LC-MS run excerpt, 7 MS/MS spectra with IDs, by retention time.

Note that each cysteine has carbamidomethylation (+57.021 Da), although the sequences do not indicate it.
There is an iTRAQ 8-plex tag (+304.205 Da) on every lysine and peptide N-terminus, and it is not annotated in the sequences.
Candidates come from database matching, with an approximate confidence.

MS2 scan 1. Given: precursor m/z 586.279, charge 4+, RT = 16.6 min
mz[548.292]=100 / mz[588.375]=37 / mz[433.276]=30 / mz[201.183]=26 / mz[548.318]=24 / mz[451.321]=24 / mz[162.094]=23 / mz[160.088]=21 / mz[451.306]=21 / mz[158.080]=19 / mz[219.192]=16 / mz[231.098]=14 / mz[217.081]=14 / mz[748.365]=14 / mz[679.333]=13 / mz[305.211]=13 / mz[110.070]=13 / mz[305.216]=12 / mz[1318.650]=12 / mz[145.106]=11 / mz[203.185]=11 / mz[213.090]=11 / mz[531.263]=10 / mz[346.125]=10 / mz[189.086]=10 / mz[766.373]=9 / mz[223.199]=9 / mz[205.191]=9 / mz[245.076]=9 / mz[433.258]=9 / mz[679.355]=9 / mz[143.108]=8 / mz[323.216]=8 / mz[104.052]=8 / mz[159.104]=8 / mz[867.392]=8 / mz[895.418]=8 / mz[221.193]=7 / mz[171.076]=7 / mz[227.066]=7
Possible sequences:
- QDMSEETEDEQQHK (confidence 99%)
Elemental formula: C81[13C]14H152N26[15N]2O38S; Explained intensity: 56%
Explained peaks:
mz[548.292]=100 = b_2 / mz[588.375]=37 = y_2 / mz[433.276]=30 = b_1 / mz[201.183]=26 = ? / mz[548.318]=24 = ? / mz[451.321]=24 = y_1 / mz[162.094]=23 = ? / mz[160.088]=21 = ? / mz[451.306]=21 = ? / mz[158.080]=19 = ? / mz[219.192]=16 = ? / mz[231.098]=14 = int. ET / mz[217.081]=14 = int. SE / mz[748.365]=14 = b_4-H2O / mz[679.333]=13 = b_3 / mz[305.211]=13 = tag ion / mz[110.070]=13 = imm. H / mz[305.216]=12 = ? / mz[1318.650]=12 = y_8 / mz[145.106]=11 = ? / mz[203.185]=11 = ? / mz[213.090]=11 = ? / mz[531.263]=10 = b_2-NH3 / mz[346.125]=10 = int. SEE / mz[189.086]=10 = int. SE-CO / mz[766.373]=9 = b_4 / mz[223.199]=9 = ? / mz[205.191]=9 = ? / mz[245.076]=9 = int. ED / mz[433.258]=9 = ? / mz[679.355]=9 = ? / mz[143.108]=8 = ? / mz[323.216]=8 = ? / mz[104.052]=8 = imm. M / mz[159.104]=8 = ? / mz[867.392]=8 = ? / mz[895.418]=8 = b_5 / mz[221.193]=7 = ? / mz[171.076]=7 = ? / mz[227.066]=7 = int. ED-H2O

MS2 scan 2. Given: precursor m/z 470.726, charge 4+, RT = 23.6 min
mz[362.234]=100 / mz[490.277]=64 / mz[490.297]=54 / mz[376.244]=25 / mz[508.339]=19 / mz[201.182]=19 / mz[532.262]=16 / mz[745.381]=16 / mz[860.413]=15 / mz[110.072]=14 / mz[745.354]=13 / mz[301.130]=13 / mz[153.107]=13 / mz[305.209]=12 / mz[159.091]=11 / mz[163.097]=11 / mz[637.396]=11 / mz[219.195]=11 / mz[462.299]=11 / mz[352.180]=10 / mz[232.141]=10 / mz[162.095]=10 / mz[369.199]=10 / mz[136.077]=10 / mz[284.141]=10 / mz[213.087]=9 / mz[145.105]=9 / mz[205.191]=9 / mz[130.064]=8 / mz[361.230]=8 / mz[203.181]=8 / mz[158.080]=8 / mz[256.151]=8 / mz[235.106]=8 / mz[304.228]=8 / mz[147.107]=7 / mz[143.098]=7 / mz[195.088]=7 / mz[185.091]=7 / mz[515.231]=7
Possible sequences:
- GPPDSDFDGGVYHGR (confidence 90%)
Elemental formula: C75[13C]7H118N23[15N]O27; Explained intensity: 32%
Explained peaks:
mz[362.234]=100 = b_1 / mz[490.277]=64 = ? / mz[490.297]=54 = ? / mz[376.244]=25 = ? / mz[508.339]=19 = ? / mz[201.182]=19 = ? / mz[532.262]=16 = y_4 / mz[745.381]=16 = y_7 / mz[860.413]=15 = y_8 / mz[110.072]=14 = imm. H / mz[745.354]=13 = ? / mz[301.130]=13 = ? / mz[153.107]=13 = ? / mz[305.209]=12 = ? / mz[159.091]=11 = ? / mz[163.097]=11 = ? / mz[637.396]=11 = ? / mz[219.195]=11 = ? / mz[462.299]=11 = ? / mz[352.180]=10 = ? / mz[232.141]=10 = y_2 / mz[162.095]=10 = ? / mz[369.199]=10 = y_3 / mz[136.077]=10 = imm. Y / mz[284.141]=10 = ? / mz[213.087]=9 = ? / mz[145.105]=9 = ? / mz[205.191]=9 = ? / mz[130.064]=8 = ? / mz[361.230]=8 = ? / mz[203.181]=8 = ? / mz[158.080]=8 = ? / mz[256.151]=8 = ? / mz[235.106]=8 = ? / mz[304.228]=8 = ? / mz[147.107]=7 = ? / mz[143.098]=7 = ? / mz[195.088]=7 = ? / mz[185.091]=7 = ? / mz[515.231]=7 = y_4-NH3

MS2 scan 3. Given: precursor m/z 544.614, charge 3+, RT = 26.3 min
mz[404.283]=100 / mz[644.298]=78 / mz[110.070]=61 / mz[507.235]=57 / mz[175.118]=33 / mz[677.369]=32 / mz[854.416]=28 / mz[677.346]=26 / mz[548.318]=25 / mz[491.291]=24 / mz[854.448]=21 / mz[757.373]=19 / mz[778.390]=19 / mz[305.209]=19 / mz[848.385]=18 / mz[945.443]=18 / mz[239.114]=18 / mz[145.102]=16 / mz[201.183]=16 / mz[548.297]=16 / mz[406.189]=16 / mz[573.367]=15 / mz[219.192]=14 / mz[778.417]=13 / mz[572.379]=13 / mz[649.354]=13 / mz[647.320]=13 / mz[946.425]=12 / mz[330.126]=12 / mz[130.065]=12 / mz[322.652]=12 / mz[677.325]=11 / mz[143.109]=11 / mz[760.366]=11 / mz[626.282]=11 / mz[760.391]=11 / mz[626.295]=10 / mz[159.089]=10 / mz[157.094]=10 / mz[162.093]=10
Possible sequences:
- WGETPLHTACR (confidence 99%)
Elemental formula: C64[13C]7H110N21[15N]O20S; Explained intensity: 51%
Explained peaks:
mz[404.283]=100 = ? / mz[644.298]=78 = y_5 / mz[110.070]=61 = imm. H / mz[507.235]=57 = y_4 / mz[175.118]=33 = y_1 / mz[677.369]=32 = ? / mz[854.416]=28 = y_7 / mz[677.346]=26 = b_3 / mz[548.318]=25 = b_2 / mz[491.291]=24 = b_1 / mz[854.448]=21 = ? / mz[757.373]=19 = y_6 / mz[778.390]=19 = ? / mz[305.209]=19 = ? / mz[848.385]=18 = ? / mz[945.443]=18 = ? / mz[239.114]=18 = int. HT / mz[145.102]=16 = ? / mz[201.183]=16 = ? / mz[548.297]=16 = ? / mz[406.189]=16 = y_3 / mz[573.367]=15 = ? / mz[219.192]=14 = ? / mz[778.417]=13 = b_4 / mz[572.379]=13 = ? / mz[649.354]=13 = b_9++ / mz[647.320]=13 = ? / mz[946.425]=12 = ? / mz[330.126]=12 = ? / mz[130.065]=12 = ? / mz[322.652]=12 = y_5++ / mz[677.325]=11 = ? / mz[143.109]=11 = ? / mz[760.366]=11 = ? / mz[626.282]=11 = y_5-H2O / mz[760.391]=11 = b_4-H2O / mz[626.295]=10 = ? / mz[159.089]=10 = imm. W / mz[157.094]=10 = ? / mz[162.093]=10 = ?

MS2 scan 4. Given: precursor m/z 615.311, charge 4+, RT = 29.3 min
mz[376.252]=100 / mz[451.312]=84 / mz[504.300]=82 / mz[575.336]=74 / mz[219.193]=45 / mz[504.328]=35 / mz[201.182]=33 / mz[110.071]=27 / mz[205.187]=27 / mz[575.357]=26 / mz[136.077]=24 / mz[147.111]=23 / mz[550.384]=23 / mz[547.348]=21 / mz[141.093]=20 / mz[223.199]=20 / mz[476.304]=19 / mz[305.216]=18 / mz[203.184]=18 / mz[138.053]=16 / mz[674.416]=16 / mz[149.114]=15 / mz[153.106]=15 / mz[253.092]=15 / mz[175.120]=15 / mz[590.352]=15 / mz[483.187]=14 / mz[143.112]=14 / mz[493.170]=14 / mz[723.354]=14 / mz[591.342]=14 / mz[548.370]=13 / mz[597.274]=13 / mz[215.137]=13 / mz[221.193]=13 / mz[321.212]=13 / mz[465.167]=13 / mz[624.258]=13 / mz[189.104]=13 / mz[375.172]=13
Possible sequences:
- AQAVLEEDHYGM(+15.99)EDVK (confidence 90%)
Elemental formula: C92[13C]14H168N26[15N]2O36S; Explained intensity: 48%
Explained peaks:
mz[376.252]=100 = b_1 / mz[451.312]=84 = y_1 / mz[504.300]=82 = b_2 / mz[575.336]=74 = b_3 / mz[219.193]=45 = ? / mz[504.328]=35 = ? / mz[201.182]=33 = ? / mz[110.071]=27 = imm. H / mz[205.187]=27 = ? / mz[575.357]=26 = ? / mz[136.077]=24 = imm. Y / mz[147.111]=23 = ? / mz[550.384]=23 = y_2 / mz[547.348]=21 = a_3 / mz[141.093]=20 = ? / mz[223.199]=20 = ? / mz[476.304]=19 = a_2 / mz[305.216]=18 = ? / mz[203.184]=18 = ? / mz[138.053]=16 = ? / mz[674.416]=16 = b_4 / mz[149.114]=15 = ? / mz[153.106]=15 = ? / mz[253.092]=15 = int. DH / mz[175.120]=15 = ? / mz[590.352]=15 = ? / mz[483.187]=14 = ? / mz[143.112]=14 = ? / mz[493.170]=14 = ? / mz[723.354]=14 = ? / mz[591.342]=14 = ? / mz[548.370]=13 = ? / mz[597.274]=13 = ? / mz[215.137]=13 = ? / mz[221.193]=13 = ? / mz[321.212]=13 = ? / mz[465.167]=13 = ? / mz[624.258]=13 = ? / mz[189.104]=13 = ? / mz[375.172]=13 = ?

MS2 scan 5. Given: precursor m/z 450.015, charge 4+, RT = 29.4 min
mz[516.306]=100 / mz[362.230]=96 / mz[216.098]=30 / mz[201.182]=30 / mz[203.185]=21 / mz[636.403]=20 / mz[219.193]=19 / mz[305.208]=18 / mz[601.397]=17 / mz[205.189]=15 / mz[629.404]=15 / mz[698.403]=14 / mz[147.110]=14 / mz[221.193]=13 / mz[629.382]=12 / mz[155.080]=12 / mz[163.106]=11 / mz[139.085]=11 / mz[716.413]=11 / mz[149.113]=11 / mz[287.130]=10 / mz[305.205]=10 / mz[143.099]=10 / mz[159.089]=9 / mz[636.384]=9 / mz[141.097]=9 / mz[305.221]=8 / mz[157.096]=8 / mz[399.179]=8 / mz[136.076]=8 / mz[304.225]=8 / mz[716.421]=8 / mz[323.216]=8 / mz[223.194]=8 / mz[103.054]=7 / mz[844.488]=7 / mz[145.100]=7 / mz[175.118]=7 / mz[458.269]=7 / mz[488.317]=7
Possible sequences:
- GPGLSQAFVGQK (confidence 99%)
Elemental formula: C67[13C]14H133N21[15N]2O22; Explained intensity: 51%
Explained peaks:
mz[516.306]=100 = b_3 / mz[362.230]=96 = b_1 / mz[216.098]=30 = int. SQ / mz[201.182]=30 = ? / mz[203.185]=21 = ? / mz[636.403]=20 = y_3 / mz[219.193]=19 = ? / mz[305.208]=18 = ? / mz[601.397]=17 = a_4 / mz[205.189]=15 = ? / mz[629.404]=15 = ? / mz[698.403]=14 = b_5-H2O / mz[147.110]=14 = ? / mz[221.193]=13 = ? / mz[629.382]=12 = b_4 / mz[155.080]=12 = int. PG / mz[163.106]=11 = ? / mz[139.085]=11 = ? / mz[716.413]=11 = ? / mz[149.113]=11 = ? / mz[287.130]=10 = ? / mz[305.205]=10 = ? / mz[143.099]=10 = ? / mz[159.089]=9 = ? / mz[636.384]=9 = ? / mz[141.097]=9 = ? / mz[305.221]=8 = ? / mz[157.096]=8 = int. VG / mz[399.179]=8 = ? / mz[136.076]=8 = ? / mz[304.225]=8 = ? / mz[716.421]=8 = b_5 / mz[323.216]=8 = ? / mz[223.194]=8 = ? / mz[103.054]=7 = ? / mz[844.488]=7 = b_6 / mz[145.100]=7 = ? / mz[175.118]=7 = ? / mz[458.269]=7 = ? / mz[488.317]=7 = a_3

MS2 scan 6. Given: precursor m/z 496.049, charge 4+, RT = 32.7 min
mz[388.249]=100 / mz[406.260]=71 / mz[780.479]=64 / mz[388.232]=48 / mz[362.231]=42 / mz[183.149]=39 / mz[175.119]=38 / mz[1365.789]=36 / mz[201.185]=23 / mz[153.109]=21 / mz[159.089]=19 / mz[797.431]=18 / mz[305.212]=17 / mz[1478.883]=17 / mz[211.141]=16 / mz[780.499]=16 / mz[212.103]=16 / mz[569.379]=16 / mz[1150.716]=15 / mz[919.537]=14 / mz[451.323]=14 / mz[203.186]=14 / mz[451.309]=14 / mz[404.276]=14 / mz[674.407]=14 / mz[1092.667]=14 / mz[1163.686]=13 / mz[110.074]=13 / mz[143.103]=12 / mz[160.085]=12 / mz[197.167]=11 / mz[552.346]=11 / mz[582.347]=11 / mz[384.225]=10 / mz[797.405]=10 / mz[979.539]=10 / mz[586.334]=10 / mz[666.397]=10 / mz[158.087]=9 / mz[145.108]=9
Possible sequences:
- TPLGSATLRPNPILAR (confidence 90%)
Elemental formula: C81[13C]7H153N26[15N]O24; Explained intensity: 36%
Explained peaks:
mz[388.249]=100 = ? / mz[406.260]=71 = b_1 / mz[780.479]=64 = y_7 / mz[388.232]=48 = ? / mz[362.231]=42 = ? / mz[183.149]=39 = ? / mz[175.119]=38 = y_1 / mz[1365.789]=36 = y_13 / mz[201.185]=23 = ? / mz[153.109]=21 = ? / mz[159.089]=19 = ? / mz[797.431]=18 = ? / mz[305.212]=17 = tag ion / mz[1478.883]=17 = y_14 / mz[211.141]=16 = ? / mz[780.499]=16 = ? / mz[212.103]=16 = ? / mz[569.379]=16 = y_5 / mz[1150.716]=15 = y_10 / mz[919.537]=14 = y_8-NH3 / mz[451.323]=14 = ? / mz[203.186]=14 = ? / mz[451.309]=14 = ? / mz[404.276]=14 = ? / mz[674.407]=14 = y_13-H2O++ / mz[1092.667]=14 = ? / mz[1163.686]=13 = ? / mz[110.074]=13 = ? / mz[143.103]=12 = ? / mz[160.085]=12 = ? / mz[197.167]=11 = ? / mz[552.346]=11 = y_5-NH3 / mz[582.347]=11 = ? / mz[384.225]=10 = ? / mz[797.405]=10 = ? / mz[979.539]=10 = ? / mz[586.334]=10 = ? / mz[666.397]=10 = y_6-NH3 / mz[158.087]=9 = ? / mz[145.108]=9 = ?

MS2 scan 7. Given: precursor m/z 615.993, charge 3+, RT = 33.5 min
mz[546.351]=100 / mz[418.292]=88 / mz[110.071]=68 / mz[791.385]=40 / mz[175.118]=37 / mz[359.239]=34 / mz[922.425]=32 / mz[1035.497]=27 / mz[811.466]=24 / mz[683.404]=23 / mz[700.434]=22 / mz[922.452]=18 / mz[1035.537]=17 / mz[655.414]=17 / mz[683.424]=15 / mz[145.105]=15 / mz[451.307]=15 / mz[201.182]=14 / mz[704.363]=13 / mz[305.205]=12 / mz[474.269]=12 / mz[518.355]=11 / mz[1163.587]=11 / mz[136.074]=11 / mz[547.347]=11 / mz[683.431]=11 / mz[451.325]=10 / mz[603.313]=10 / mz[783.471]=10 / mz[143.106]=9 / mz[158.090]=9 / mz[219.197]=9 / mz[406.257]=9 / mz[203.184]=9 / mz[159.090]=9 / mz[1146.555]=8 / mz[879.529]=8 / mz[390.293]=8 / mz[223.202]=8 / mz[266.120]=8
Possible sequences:
- LQHQLMSTEDALR (confidence 99%)
Elemental formula: C71[13C]7H132N23[15N]O25S; Explained intensity: 69%
Explained peaks:
mz[546.351]=100 = b_2 / mz[418.292]=88 = b_1 / mz[110.071]=68 = imm. H / mz[791.385]=40 = y_7 / mz[175.118]=37 = y_1 / mz[359.239]=34 = y_3 / mz[922.425]=32 = y_8 / mz[1035.497]=27 = y_9 / mz[811.466]=24 = b_4 / mz[683.404]=23 = ? / mz[700.434]=22 = ? / mz[922.452]=18 = ? / mz[1035.537]=17 = ? / mz[655.414]=17 = a_3 / mz[683.424]=15 = b_3 / mz[145.105]=15 = ? / mz[451.307]=15 = ? / mz[201.182]=14 = ? / mz[704.363]=13 = y_6 / mz[305.205]=12 = ? / mz[474.269]=12 = y_4 / mz[518.355]=11 = a_2 / mz[1163.587]=11 = y_10 / mz[136.074]=11 = ? / mz[547.347]=11 = ? / mz[683.431]=11 = ? / mz[451.325]=10 = ? / mz[603.313]=10 = y_5 / mz[783.471]=10 = a_4 / mz[143.106]=9 = ? / mz[158.090]=9 = y_1-NH3 / mz[219.197]=9 = ? / mz[406.257]=9 = ? / mz[203.184]=9 = ? / mz[159.090]=9 = ? / mz[1146.555]=8 = y_10-NH3 / mz[879.529]=8 = ? / mz[390.293]=8 = ? / mz[223.202]=8 = ? / mz[266.120]=8 = ?

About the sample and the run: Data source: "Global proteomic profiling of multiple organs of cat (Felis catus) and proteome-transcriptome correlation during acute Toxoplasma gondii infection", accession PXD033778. The sample under study is from Felis catus. Cleaved with trypsin. Acquisition was done on TripleTOF 5600.